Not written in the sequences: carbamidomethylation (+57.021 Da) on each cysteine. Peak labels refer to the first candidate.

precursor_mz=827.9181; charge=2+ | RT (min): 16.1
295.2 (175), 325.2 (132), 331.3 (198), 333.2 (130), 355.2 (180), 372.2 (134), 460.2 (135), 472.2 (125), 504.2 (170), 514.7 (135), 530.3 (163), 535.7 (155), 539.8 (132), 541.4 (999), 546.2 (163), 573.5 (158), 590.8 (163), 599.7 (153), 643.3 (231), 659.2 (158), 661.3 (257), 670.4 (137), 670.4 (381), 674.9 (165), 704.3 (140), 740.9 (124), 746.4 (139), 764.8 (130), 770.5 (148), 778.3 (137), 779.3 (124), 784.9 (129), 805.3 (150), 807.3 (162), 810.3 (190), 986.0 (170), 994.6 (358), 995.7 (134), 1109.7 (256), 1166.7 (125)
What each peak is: 331.3 [y3], 541.4 [y5], 670.4 [y6], 994.6 [y9], 1109.7 [y10], 1166.7 [y11], 740.9 [y14++], 546.2 [b6], 661.3 [b7], 472.2 [b5-NH3], 643.3 [b7-H2O], 333.2 [a4], 995.7 [y9 isotope]
Proposed sequence: SSDAQGDPNLEPLIAK, 0.90
Modified residues: none | Elemental formula: C70H115N19O27 | Mass error: +0.4 ppm | Share of listed intensity explained: 46% | Bonds covered: 7 of 15 | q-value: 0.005 | Protein: Mediator of RNA polymerase II transcription subunit 5 (NUT1, P53114) | Location: 838-853 | Organism: Saccharomyces cerevisiae | Measured neutral mass: 1653.822 Da | Peptide ends: one end was not made by the enzyme

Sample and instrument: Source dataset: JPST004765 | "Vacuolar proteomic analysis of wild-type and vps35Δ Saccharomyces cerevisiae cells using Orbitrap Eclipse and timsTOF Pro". Biological source: Saccharomyces cerevisiae. Vacuoles isolated from stationary-phase yeast cells; label-free LC-MS/MS acquired on Orbitrap Eclipse and timsTOF Pro for cross-validation. The proteins underwent trypsin digestion. Fragment tolerance: 0.5 m/z.